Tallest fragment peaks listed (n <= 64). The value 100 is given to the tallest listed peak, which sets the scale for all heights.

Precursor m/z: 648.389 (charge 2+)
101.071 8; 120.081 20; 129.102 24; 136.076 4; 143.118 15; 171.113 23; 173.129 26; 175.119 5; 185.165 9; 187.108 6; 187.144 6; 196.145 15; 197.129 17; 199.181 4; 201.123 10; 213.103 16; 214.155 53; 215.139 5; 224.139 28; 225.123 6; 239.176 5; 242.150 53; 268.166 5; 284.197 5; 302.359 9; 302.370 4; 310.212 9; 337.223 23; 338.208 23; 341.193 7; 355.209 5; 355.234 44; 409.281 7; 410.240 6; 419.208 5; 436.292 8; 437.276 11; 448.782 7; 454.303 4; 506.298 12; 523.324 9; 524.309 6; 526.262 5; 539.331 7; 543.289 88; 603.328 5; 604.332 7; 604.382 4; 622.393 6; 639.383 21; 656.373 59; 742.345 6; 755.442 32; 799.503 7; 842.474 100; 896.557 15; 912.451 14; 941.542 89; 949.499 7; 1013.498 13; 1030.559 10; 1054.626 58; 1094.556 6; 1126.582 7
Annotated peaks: a1 = 101.071, internal VS = 187.108, a2 = 214.155, b2-H2O = 224.139, b2-NH3 = 225.123, b2 = 242.150, internal VLP = 310.212, b3-H2O = 337.223, b3-NH3 = 338.208, y3-H2O = 341.193, b3 = 355.234, b4-H2O = 436.292, b4-NH3 = 437.276, b4 = 454.303, b5-H2O = 523.324, b5-NH3 = 524.309, y5-NH3 = 526.262, y5 = 543.289, b6-H2O = 622.393, prec-H2O 2+ = 639.383, y6 = 656.373, y7 = 755.442, y8 = 842.474, y9 = 941.542, y10 = 1054.626
Proposed peptides:
#1 QLIVSVLPSRPS [99%]
Elemental formula: C58H102N16O17 | Calculated mass: 1294.7609 Da | Termini: one end was not made by the enzyme

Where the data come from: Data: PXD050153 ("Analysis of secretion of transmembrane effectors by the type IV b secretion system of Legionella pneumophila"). organism=Legionella pneumophila. The protease used was trypsin. Acquired on Q Exactive with HCD.